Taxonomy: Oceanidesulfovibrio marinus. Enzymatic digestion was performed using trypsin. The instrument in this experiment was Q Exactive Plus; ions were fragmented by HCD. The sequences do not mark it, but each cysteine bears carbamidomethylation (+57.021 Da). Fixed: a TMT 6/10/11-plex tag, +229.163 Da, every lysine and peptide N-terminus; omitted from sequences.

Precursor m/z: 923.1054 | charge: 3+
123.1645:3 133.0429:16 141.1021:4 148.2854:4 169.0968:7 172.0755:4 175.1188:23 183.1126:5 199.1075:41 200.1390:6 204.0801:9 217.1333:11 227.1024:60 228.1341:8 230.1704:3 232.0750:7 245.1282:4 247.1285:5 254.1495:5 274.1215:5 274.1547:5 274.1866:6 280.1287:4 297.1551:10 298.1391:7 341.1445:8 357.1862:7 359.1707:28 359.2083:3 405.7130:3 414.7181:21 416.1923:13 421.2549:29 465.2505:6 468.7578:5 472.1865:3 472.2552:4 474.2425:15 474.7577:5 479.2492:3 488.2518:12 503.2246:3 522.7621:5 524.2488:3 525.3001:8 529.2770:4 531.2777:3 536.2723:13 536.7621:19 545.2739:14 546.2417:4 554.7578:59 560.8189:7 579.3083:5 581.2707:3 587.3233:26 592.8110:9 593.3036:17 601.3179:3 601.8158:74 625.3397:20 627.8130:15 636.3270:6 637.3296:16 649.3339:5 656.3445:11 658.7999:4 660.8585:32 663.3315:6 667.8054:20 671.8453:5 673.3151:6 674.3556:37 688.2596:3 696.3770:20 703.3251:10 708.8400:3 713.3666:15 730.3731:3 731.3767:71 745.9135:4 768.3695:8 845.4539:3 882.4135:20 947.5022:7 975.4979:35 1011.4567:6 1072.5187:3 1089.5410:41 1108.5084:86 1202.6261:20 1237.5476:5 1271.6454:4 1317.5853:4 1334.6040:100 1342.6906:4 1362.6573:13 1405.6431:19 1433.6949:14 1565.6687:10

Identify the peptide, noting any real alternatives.
EDLSGPFNLCAPEPENMTDFVR [very high, 99%]

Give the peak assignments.
175.1188  y1
274.1866  y2
421.2549  y3
637.3296  y5
768.3695  y6
882.4135  y7
1011.4567  y8
1108.5084  y9
554.7578  y9^2
1237.5476  y10
1334.6040  y11
667.8054  y11^2
1405.6431  y12
703.3251  y12^2
1565.6687  y13
359.2083  b1
474.2425  b2
587.3233  b3
674.3556  b4
731.3767  b5
975.4979  b7
1089.5410  b8
1202.6261  b9
1362.6573  b10
1433.6949  b11
546.2417  y9-NH3^2
1317.5853  y11-NH3
658.7999  y11-H2O^2
656.3445  b4-H2O
713.3666  b5-H2O
1072.5187  b8-NH3
947.5022  a7
141.1021  internal-AP-CO
169.0968  internal-AP
199.1075  internal-PE-CO
200.1390  internal-NL-CO
204.0801  internal-CA-CO
217.1333  internal-PF-CO
227.1024  internal-PE
228.1341  internal-NL
232.0750  internal-CA
245.1282  internal-PF
274.1215  internal-LC
280.1287  internal-APE-H2O
298.1391  internal-APE
341.1445  internal-PEN
359.1707  internal-PFN
416.1923  internal-GPFN
472.1865  internal-PENM
472.2552  internal-PFNL
688.2596  internal-PENMTD
133.0429  imm. C(cam)
230.1704  tag ion